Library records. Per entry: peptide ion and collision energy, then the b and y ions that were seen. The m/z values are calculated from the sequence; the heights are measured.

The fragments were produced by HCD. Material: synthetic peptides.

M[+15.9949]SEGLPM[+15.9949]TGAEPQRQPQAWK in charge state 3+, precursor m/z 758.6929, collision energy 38
m/z=147.113, I=59.1 [y1];
m/z=235.075, I=100.0 [b2];
m/z=333.192, I=69.7 [y2];
m/z=364.117, I=44.2 [b3];
m/z=404.229, I=46.4 [y3];
m/z=421.139, I=43.0 [b4];
m/z=534.223, I=4.9 [b5];
m/z=569.809, I=28.0 [y9++];
m/z=629.341, I=44.3 [y5];
m/z=698.360, I=25.5 [y12++];
m/z=748.884, I=30.5 [y13++];
m/z=822.402, I=14.0 [y14++];
m/z=870.928, I=76.8 [y15++];
m/z=913.500, I=8.1 [y7];
m/z=1020.502, I=8.6 [y18++];
m/z=1138.612, I=86.7 [y9];
m/z=1267.654, I=15.4 [y10];
m/z=1395.713, I=8.5 [y12];
m/z=1496.760, I=19.2 [y13]

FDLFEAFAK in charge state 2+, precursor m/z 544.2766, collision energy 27
m/z=147.113, I=5.0 [y1];
m/z=218.150, I=8.6 [y2];
m/z=263.103, I=91.4 [b2];
m/z=365.218, I=9.4 [y3];
m/z=376.187, I=22.4 [b3];
m/z=413.229, I=6.4 [y7++];
m/z=436.255, I=18.0 [y4];
m/z=565.298, I=49.1 [y5];
m/z=712.366, I=92.8 [y6];
m/z=825.451, I=100.0 [y7];
m/z=940.477, I=49.0 [y8]

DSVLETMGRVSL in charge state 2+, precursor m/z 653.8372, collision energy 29
m/z=132.102, I=55.9 [y1];
m/z=203.066, I=12.3 [b2];
m/z=219.134, I=36.9 [y2];
m/z=302.135, I=55.5 [b3];
m/z=415.219, I=23.1 [b4];
m/z=495.240, I=13.7 [b9++];
m/z=531.325, I=51.0 [y5];
m/z=662.365, I=45.6 [y6];
m/z=763.413, I=100.0 [y7];
m/z=892.456, I=97.3 [y8];
m/z=989.472, I=16.6 [b9];
m/z=1005.540, I=67.3 [y9];
m/z=1088.541, I=14.4 [b10];
m/z=1104.608, I=6.4 [y10];
m/z=1175.573, I=14.3 [b11]

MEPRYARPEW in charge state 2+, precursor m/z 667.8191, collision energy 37
m/z=205.097, I=7.8 [y1];
m/z=261.090, I=15.7 [b2];
m/z=431.193, I=12.5 [y3];
m/z=452.727, I=11.3 [b7++];
m/z=514.244, I=4.9 [b4];
m/z=537.778, I=100.0 [y8++];
m/z=565.774, I=8.5 [b9++];
m/z=587.294, I=4.4 [y4];
m/z=658.331, I=10.5 [y5];
m/z=748.345, I=3.9 [b6];
m/z=821.394, I=25.7 [y6]

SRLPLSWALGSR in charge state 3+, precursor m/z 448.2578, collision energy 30
m/z=175.119, I=13.3 [y1];
m/z=179.116, I=1.5 [b3++];
m/z=216.632, I=4.9 [y4++];
m/z=227.642, I=4.5 [b4++];
m/z=244.140, I=6.3 [b2];
m/z=262.151, I=6.3 [y2];
m/z=319.172, I=76.7 [y3];
m/z=327.700, I=5.2 [b6++];
m/z=345.190, I=1.8 [y6++];
m/z=357.224, I=32.6 [b3];
m/z=420.740, I=5.3 [b7++];
m/z=432.257, I=91.9 [y4];
m/z=454.277, I=1.9 [b4];
m/z=456.259, I=6.2 [b8++];
m/z=503.294, I=100.0 [y5];
m/z=567.361, I=39.6 [b5];
m/z=654.393, I=55.2 [b6];
m/z=689.373, I=20.4 [y6];
m/z=776.405, I=15.1 [y7];
m/z=840.473, I=18.4 [b7];
m/z=911.510, I=20.7 [b8]

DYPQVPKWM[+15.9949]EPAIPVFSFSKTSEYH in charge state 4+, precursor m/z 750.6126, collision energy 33
m/z=156.077, I=100.0 [y1];
m/z=279.098, I=8.1 [b2];
m/z=319.140, I=17.0 [y2];
m/z=476.898, I=4.9 [y12+++];
m/z=499.733, I=2.1 [y8++];
m/z=504.209, I=2.4 [b4];
m/z=535.215, I=4.3 [y4];
m/z=543.249, I=4.8 [y9++];
m/z=603.277, I=2.6 [b5];
m/z=616.783, I=13.9 [y10++];
m/z=636.262, I=10.3 [y5];
m/z=666.317, I=2.6 [y11++];
m/z=714.843, I=51.5 [y12++];
m/z=764.357, I=6.2 [y6];
m/z=771.385, I=5.6 [y13++];
m/z=799.724, I=13.2 [y20+++];
m/z=832.747, I=7.6 [y21+++];
m/z=851.389, I=7.6 [y7];
m/z=855.430, I=11.8 [y15++];
m/z=907.784, I=4.7 [y23+++];
m/z=998.458, I=6.1 [y8];
m/z=1085.490, I=8.0 [y9];
m/z=1086.509, I=5.3 [y18++];
m/z=1199.083, I=2.9 [y20++];
m/z=1232.558, I=7.2 [y10];
m/z=1428.679, I=7.3 [y12]

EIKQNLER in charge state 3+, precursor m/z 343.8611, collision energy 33
m/z=175.119, I=76.5 [y1];
m/z=209.126, I=2.4 [y3++];
m/z=243.134, I=2.4 [b2];
m/z=304.162, I=100.0 [y2];
m/z=394.225, I=5.5 [y6++];
m/z=417.246, I=26.9 [y3];
m/z=428.232, I=2.7 [b7++];
m/z=531.289, I=13.1 [y4];
m/z=659.347, I=16.8 [y5]

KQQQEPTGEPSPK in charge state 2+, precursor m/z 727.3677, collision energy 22
m/z=244.166, I=35.3 [y2];
m/z=385.219, I=10.6 [b3];
m/z=428.250, I=84.2 [y4];
m/z=614.314, I=10.2 [y6];
m/z=642.321, I=32.2 [b5];
m/z=654.315, I=28.7 [b12++];
m/z=663.320, I=100.0 [y12++];
m/z=812.415, I=51.1 [y8];
m/z=941.457, I=14.0 [y9];
m/z=1026.485, I=80.3 [b9];
m/z=1069.516, I=7.8 [y10];
m/z=1197.575, I=36.5 [y11];
m/z=1210.570, I=20.7 [b11];
m/z=1325.633, I=24.0 [y12]

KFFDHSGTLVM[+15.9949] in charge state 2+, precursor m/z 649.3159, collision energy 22
m/z=166.053, I=80.7 [y1];
m/z=265.122, I=30.3 [y2];
m/z=276.171, I=5.0 [b2];
m/z=378.206, I=9.1 [y3];
m/z=479.253, I=3.8 [y4];
m/z=517.259, I=38.7 [b9++];
m/z=536.275, I=3.9 [y5];
m/z=538.266, I=9.6 [b4];
m/z=566.793, I=100.0 [b10++];
m/z=623.307, I=8.1 [y6];
m/z=675.325, I=10.9 [b5];
m/z=760.366, I=9.3 [y7];
m/z=762.357, I=8.2 [b6];
m/z=819.378, I=4.1 [b7];
m/z=875.393, I=3.8 [y8];
m/z=920.426, I=12.0 [b8];
m/z=1022.461, I=12.5 [y9];
m/z=1033.510, I=63.1 [b9];
m/z=1132.579, I=82.1 [b10];
m/z=1169.530, I=21.7 [y10]